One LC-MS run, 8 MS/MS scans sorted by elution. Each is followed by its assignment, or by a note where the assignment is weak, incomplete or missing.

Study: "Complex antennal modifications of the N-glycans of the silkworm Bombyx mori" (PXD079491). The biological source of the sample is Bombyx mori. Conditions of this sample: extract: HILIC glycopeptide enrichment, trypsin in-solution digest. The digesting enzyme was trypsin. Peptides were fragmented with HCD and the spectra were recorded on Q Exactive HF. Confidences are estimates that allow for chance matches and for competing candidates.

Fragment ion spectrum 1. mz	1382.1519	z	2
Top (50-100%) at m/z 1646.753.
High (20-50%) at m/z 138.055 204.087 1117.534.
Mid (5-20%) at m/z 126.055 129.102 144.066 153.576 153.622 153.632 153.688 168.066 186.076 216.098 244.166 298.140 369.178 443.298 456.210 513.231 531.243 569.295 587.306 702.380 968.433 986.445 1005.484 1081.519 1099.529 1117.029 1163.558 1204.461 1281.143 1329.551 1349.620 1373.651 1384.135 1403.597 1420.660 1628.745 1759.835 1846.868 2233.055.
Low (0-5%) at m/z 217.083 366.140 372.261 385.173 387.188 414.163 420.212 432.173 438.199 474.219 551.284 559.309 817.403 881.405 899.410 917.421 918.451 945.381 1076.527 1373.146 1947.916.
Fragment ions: y2 +PK 244.166, y3 +K 372.261, y4 +A 443.298, y7 +SGD 702.380, y8 +D 817.403, y9 +T 918.451, y10 +S 1005.484, y11 +A 1076.527, y12 +S 1163.558, y14 +GE 1349.620, y15 +A 1420.660, y17 +PE 1646.753, y18 +I 1759.835, y19 +S 1846.868, y20 +T 1947.916, y23 +PTS 2233.055, y23(2+) 1117.029, b5 531.243, b9 917.421, b11 +SI 1117.534, y1-H2O 129.102, y17-H2O 1628.745, b3-H2O 298.140, b4-H2O 385.173, b5-H2O 513.231, b9-H2O 899.410, b10-H2O 986.445, b11-H2O 1099.529, precursor-H2O(2+) 1373.146, int SQ 216.098, int SE 217.083, int PTST 387.188, int SESQ 432.173, int PTSTS 474.219, int PTSTSI 587.306, precursor-H2O(2+) iso1 1373.651
Candidate sequences:
1. VSESQPTSTSIPEAGESASTDSGDAKPK [very strong, 99%]
Formula: C112H183N31O50; Theoretical neutral mass: 2762.2730 Da; Backbone bonds with an ion: 16 of 27

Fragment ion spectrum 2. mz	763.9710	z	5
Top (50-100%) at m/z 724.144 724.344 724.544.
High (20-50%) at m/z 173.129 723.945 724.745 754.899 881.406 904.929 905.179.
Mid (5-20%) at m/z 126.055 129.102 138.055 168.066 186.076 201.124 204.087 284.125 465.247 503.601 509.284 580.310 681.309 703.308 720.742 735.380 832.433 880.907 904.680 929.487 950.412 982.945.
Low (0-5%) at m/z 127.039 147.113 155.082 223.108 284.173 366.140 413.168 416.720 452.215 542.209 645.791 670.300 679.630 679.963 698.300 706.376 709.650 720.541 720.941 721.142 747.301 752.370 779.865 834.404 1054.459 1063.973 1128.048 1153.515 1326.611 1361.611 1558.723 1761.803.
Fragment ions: y1 +K 147.113, y2 +H 284.173, y4 +PQ 509.284, y6 +PE 735.380, y7 +P 832.433, y7(2+) 416.720, y8 +P 929.487, y8(2+) 465.247, y13(2+) 706.376, y14(2+) +P 754.899, y14(3+) 503.601, y21(2+) 1128.048, y21(3+) 752.370, y36(5+) 723.945, b2 +SI 201.124, y1-H2O 129.102, a2 173.129, y36(5+) iso1 724.144, y36(5+) iso2 724.344, y36(5+) iso3 724.544
Candidate sequences:
1. SIPGEEEGVGGVGANHAPPDDNHAPPAADKPPPEPQHK [strong, 90%]
Formula: C164H247N49O57; Theoretical neutral mass: 3814.7935 Da; Backbone bonds with an ion: 10 of 37

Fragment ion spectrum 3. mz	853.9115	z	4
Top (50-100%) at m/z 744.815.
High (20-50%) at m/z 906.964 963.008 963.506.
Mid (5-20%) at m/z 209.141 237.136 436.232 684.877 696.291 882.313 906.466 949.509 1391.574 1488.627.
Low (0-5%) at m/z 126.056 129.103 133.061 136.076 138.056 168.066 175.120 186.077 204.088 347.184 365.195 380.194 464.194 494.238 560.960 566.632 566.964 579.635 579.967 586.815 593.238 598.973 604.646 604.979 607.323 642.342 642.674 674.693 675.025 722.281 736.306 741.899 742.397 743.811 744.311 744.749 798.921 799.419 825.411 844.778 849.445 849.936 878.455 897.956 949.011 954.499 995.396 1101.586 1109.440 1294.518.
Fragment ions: y1 +R 175.120, y3 +C[+57.0215]E 464.194, y4 +E 593.238, y5 +E 722.281, y6 +C[+57.0215] 882.313, y7 +I 995.396, y8 +N 1109.440, y10 +GQ 1294.518, y11 +P 1391.574, y11(2+) 696.291, y12 +P 1488.627, y12(2+) 744.815, b2 +HV 237.136, b3 +Q 365.195, b4 +A 436.232, b10 1101.586, b11(2+) +A 586.815, b13(2+) +PV 684.877, b14(2+) +N 741.899, b15(2+) +N 798.921, b16(2+) +T 849.445, b16(3+) 566.632, b18(2+) +GG 906.466, b18(3+) 604.646, b19(2+) +L 963.008, b19(3+) 642.342, b20(3+) +P 674.693, y12-NH3(2+) 736.306, b3-H2O 347.184, b18-NH3(2+) 897.956, b19-NH3(2+) 954.499, a2 209.141, int PPGQ 380.194, int PPGQN 494.238, int PPGQNI 607.323, b16(3+) iso1 566.964, b18(3+) iso1 604.979, b19(3+) iso1 642.674, b20(3+) iso1 675.025, b14(2+) iso1 742.397, b15(2+) iso1 799.419, b18(2+) iso1 906.964, b19(2+) iso1 963.506
Candidate sequences:
1. HVQAPVTRPDAPVNNTGGLPPGQNIC[+57.0215]EEC[+57.0215]ER [very strong, 99%]
Formula: C141H226N46O49S2; Theoretical neutral mass: 3411.6048 Da; Backbone bonds with an ion: 20 of 30

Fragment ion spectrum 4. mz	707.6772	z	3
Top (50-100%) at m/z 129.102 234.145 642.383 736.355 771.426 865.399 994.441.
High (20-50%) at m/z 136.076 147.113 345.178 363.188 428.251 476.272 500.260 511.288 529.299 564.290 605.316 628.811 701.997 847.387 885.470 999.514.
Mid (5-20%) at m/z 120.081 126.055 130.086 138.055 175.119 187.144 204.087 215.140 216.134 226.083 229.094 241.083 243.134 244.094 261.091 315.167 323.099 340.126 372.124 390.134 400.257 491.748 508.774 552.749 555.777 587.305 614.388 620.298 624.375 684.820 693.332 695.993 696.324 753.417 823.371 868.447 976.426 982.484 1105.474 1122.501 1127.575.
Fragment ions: y1 +K 147.113, y2 +S 234.145, y3 +E 363.188, y4 +I 476.272, y5 +E 605.316, y6 +M 736.355, y7 +E 865.399, y8 +E 994.441, y9 +Q 1122.501, y14(2+) 847.387, b3 +KGE 315.167, b4 +I 428.251, b5 +T 529.299, b6 +I 642.383, b7 +E 771.426, b8 +N 885.470, b9 +N 999.514, b9(2+) 500.260, b10 +Q 1127.575, b10(2+) 564.290, b11(2+) +E 628.811, b12(2+) +E 693.332, b14(2+) +ME 823.371, y1-H2O 129.102, y1-NH3 130.086, y2-H2O 216.134, y3-H2O 345.178, y5-H2O 587.305, y8-H2O 976.426, y9-NH3 1105.474, y9-H2O(2+) 552.749, b5-H2O 511.288, b6-H2O 624.375, b7-H2O 753.417, b8-NH3 868.447, b9-NH3 982.484, b9-NH3(2+) 491.748, b10-NH3(2+) 555.777, b11-NH3(2+) 620.298, b12-NH3(2+) 684.820, a4 400.257, a6 614.388, precursor-NH3(3+) 701.997, int IT-CO 187.144, int IT 215.140, int EN-H2O 226.083, int NN 229.094, int EI 243.134, int EN 244.094, int EM 261.091, int EEM-H2O 372.124, int EEM 390.134
Candidate sequences:
1. KGEITIENNQEEMEIESK [very strong, 99%]
Formula: C87H145N23O36S; Theoretical neutral mass: 2119.9943 Da; Backbone bonds with an ion: 15 of 17

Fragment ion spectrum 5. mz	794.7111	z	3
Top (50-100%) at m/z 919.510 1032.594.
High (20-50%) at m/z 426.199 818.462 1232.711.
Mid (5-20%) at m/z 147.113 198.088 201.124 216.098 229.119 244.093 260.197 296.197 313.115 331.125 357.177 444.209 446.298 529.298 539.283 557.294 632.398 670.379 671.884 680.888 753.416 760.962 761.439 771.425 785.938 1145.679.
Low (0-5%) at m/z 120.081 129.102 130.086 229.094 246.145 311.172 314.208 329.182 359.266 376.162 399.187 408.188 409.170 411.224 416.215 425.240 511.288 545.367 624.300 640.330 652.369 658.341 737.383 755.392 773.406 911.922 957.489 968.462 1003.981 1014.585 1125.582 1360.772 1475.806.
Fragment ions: y1 +K 147.113, y17(2+) 911.922, y18(2+) +L 968.462, y19(2+) +A 1003.981, b2 +NN 229.094, b3 +F 376.162, y1-H2O 129.102, y1-NH3 130.086, immonium F 120.081
Candidate sequences:
1. NNFALGYQSGDFALHTNVDNGK [weak, 60%]
2. none of these [weak, 40%]
Probably co-isolated: IDQSILTGESVSVIK (2+, m/z 794.95): b2 229.119, y2 260.197, b3 357.177, y3 359.266, b4 444.209, y4 446.298, y5 545.367, b5 557.294, y6 632.398, b6 670.379, y7 761.439, b7 771.425, y8 818.462, y9 919.510, b9 957.489, y10 1032.594, y11 1145.679, y12 1232.711, y13 1360.772

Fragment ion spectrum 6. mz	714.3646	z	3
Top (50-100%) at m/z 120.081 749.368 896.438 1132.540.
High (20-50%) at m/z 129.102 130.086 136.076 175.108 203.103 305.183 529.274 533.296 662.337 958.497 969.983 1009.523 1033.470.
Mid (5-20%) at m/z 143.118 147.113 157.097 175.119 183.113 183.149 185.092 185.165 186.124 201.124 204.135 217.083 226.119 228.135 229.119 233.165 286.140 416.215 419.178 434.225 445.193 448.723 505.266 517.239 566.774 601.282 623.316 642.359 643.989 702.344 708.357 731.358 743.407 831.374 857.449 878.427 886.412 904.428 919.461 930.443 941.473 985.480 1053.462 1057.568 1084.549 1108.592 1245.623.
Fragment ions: y1 +K 147.113, y2 +G 204.135, y3 +T 305.183, y4 +E 434.225, y5 +V 533.296, y6 +E 662.337, y7 +S 749.368, y8 +F 896.438, y8(2+) 448.723, y9 +I 1009.523, y9(2+) 505.266, y10 +V 1108.592, y16(2+) 919.461, y17(2+) +T 969.983, b2 +TT 203.103, b4 +TD 419.178, b8 904.428, b9 +E 1033.470, b9(2+) 517.239, b10 +V 1132.540, b10(2+) 566.774, b11 +I 1245.623, b11(2+) 623.316, y1-H2O 129.102, y1-NH3 130.086, y2-H2O 186.124, y4-H2O 416.215, y7-H2O 731.358, y8-H2O 878.427, b2-H2O 185.092, b3-H2O 286.140, b8-H2O 886.412, a2 175.108, precursor-H2O(3+) 708.357, int DI-CO 201.124, int TD 217.083, int DI 229.119, int TDID 445.193, immonium F 120.081
Candidate sequences:
1. TTTDIDKEEVIFSEVETGK [very strong, 99%]
Formula: C92H149N21O37; Theoretical neutral mass: 2140.0423 Da; Backbone bonds with an ion: 14 of 18

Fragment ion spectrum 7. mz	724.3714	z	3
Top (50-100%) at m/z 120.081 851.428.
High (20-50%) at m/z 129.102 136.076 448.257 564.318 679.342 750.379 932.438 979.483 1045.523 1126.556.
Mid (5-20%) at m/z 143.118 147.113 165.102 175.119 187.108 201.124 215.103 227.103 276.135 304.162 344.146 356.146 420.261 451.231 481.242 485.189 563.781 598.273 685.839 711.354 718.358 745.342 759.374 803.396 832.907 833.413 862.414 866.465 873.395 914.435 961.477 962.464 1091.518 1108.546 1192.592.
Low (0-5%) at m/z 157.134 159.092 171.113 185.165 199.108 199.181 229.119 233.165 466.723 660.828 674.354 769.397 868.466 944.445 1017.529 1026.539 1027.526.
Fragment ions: y1 +R 175.119, y2 +E 304.162, y3 +F 451.231, y4 +L 564.318, y5 +D 679.342, y6 +A 750.379, y7 +T 851.428, y8 +Q 979.483, y9 +F 1126.556, y9(2+) 563.781, y14(2+) 862.414, b4 448.257, b6 +PE 674.354, b7 +E 803.396, b8 +E 932.438, b8(2+) 466.723, b9 +I 1045.523, b10 +F 1192.592, b11(2+) +Q 660.828, b12(2+) +T 711.354, y7-H2O 833.413, y8-H2O 961.477, y8-NH3 962.464, y8-H2O(2+) 481.242, y9-H2O 1108.546, b8-H2O 914.435, a4 420.261, a9 1017.529, precursor-H2O(3+) 718.358, int PE-CO 199.108, int DL-CO 201.124, int PE 227.103, int DL 229.119, int FQ 276.135, int PEE 356.146, int PEEE 485.189, int PEEEI 598.273, int PEEEIF 745.342, immonium F 120.081, immonium Y 136.076
Candidate sequences:
1. KYGVPEEEIFQTADLFER [very strong, 99%]
Formula: C99H147N23O32; Theoretical neutral mass: 2170.0582 Da; Backbone bonds with an ion: 13 of 17

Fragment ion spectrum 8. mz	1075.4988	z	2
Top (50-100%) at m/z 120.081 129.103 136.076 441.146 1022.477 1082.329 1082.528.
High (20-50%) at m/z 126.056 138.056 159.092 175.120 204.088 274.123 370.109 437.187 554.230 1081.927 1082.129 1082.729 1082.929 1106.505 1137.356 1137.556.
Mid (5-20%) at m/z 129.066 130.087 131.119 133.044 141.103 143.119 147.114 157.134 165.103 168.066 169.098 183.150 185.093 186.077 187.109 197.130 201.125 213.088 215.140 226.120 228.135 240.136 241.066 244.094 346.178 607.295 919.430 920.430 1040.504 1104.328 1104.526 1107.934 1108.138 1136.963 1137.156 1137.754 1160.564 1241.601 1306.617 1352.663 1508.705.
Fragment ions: y1 +R 175.120, y9 920.430, y10 +W 1106.505, y12 +TV 1306.617, immonium F 120.081, immonium Y 136.076, immonium W 159.092
Candidate sequences:
1. SDYTETFTVWWDASSGAAR [weak, 60%]
2. none of these [weak, 40%]